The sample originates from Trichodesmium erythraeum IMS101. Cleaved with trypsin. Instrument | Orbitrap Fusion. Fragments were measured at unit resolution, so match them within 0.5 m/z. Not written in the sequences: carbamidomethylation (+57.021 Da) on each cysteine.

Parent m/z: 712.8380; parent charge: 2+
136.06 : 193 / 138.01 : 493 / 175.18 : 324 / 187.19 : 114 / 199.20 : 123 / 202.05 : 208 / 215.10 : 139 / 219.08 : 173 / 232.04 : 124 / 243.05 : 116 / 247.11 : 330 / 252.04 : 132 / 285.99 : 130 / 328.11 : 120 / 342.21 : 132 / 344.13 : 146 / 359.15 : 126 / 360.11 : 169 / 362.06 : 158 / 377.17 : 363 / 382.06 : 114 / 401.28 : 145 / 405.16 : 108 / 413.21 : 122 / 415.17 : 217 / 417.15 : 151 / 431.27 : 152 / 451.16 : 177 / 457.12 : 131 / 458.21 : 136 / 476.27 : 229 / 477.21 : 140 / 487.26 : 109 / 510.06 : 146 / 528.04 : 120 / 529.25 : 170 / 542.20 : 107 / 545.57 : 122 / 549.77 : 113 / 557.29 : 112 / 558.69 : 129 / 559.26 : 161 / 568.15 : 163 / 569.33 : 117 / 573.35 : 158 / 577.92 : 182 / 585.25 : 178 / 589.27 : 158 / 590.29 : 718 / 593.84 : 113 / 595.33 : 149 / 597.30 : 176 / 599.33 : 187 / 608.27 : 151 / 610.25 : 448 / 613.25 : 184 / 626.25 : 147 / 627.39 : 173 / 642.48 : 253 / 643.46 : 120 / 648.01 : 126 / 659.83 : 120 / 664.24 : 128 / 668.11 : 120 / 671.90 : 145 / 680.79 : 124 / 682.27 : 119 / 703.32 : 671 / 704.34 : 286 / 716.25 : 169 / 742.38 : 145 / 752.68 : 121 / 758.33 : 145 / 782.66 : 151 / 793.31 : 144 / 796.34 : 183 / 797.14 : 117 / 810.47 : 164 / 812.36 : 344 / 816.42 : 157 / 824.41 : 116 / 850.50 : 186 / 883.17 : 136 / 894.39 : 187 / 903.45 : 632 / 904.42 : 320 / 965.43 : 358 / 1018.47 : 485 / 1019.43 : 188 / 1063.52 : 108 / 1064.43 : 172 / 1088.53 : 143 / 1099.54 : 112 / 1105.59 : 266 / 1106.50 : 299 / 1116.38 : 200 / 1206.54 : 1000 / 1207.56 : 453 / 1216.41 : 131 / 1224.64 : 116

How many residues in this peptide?
13 residues long.

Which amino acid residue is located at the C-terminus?
R, arginine.

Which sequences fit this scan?
1. AM[Oxidation]TSDSLINVSDR: 0.99

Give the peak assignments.
- y1, 175.18
- y3, 377.17
- y4, 476.27
- y5, 590.29
- y6, 703.32
- y7, 816.42
- y8, 903.45
- y9, 1018.47
- y10, 1105.59
- y11, 1206.54
- b2, 219.08
- y3-H2O, 359.15
- y3-NH3, 360.11
- y4-H2O, 458.21
- y10-NH3, 1088.53
- y6 iso1, 704.34
- y8 iso1, 904.42
- y9 iso1, 1019.43
- y11 iso1, 1207.56

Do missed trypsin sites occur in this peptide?
None.

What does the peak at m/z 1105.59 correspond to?
The identity of the m/z 1105.59 peak is y10: the last 10 residues (SDSLINVSDR), charge 1+.

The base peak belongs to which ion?
The annotation at m/z 1206.54 is y11, which stands for the last 11 residues (TSDSLINVSDR), charge 1+.